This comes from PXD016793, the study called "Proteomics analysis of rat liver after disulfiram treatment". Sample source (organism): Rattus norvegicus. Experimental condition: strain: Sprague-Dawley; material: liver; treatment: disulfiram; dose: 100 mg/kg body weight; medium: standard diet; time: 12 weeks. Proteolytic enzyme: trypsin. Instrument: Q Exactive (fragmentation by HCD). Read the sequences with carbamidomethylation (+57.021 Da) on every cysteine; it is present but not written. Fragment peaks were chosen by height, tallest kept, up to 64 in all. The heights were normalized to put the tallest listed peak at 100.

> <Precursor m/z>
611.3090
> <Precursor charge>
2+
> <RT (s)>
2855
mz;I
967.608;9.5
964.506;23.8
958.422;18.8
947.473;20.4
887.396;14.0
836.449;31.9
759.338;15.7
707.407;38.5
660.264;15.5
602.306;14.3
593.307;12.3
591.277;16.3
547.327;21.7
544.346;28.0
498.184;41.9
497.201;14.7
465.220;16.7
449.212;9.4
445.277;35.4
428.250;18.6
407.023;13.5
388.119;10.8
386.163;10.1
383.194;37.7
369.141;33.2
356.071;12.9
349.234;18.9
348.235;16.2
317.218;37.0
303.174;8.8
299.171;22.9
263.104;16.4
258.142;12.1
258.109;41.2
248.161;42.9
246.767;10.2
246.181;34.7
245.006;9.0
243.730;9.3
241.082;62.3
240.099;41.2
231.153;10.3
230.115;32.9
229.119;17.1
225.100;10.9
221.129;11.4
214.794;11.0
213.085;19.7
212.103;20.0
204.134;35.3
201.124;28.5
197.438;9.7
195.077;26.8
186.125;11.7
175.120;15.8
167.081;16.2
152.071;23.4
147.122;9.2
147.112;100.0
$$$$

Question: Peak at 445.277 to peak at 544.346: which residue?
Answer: For a gap of 99.069, the match is valine (V), with residue mass 99.068.

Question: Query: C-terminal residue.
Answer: It is lysine (K).

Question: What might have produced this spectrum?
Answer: QEQEYVQAVK
Reliability: almost certain
Also possible: none in contention

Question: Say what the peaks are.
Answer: 147.11 y1, 246.18 y2, 317.22 y3, 445.28 y4, 544.35 y5, 707.41 y6, 836.45 y7, 964.51 y8, 258.11 b2, 386.16 b3, 428.25 y4-NH3, 947.47 y8-NH3, 240.10 b2-H2O, 241.08 b2-NH3, 369.14 b3-NH3, 497.20 b4-H2O, 498.18 b4-NH3, 660.26 b5-H2O, 759.34 b6-H2O, 887.40 b7-H2O, 958.42 b8-H2O, 230.12 a2, 602.31 parent-H2O++, 299.17 int(VQA)

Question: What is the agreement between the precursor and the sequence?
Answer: The calculated m/z is 611.3091, so the error is -0.2 ppm.

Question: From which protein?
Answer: Annexin A1 (Anxa1, P07150), residues 17 to 26.

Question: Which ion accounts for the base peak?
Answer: Identity of m/z 147.112: y1 - the last residue (K), charge 1+.

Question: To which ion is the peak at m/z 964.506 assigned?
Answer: m/z: 964.506 | Ion: y8 | Description: the last 8 residues (QEYVQAVK), charge 1+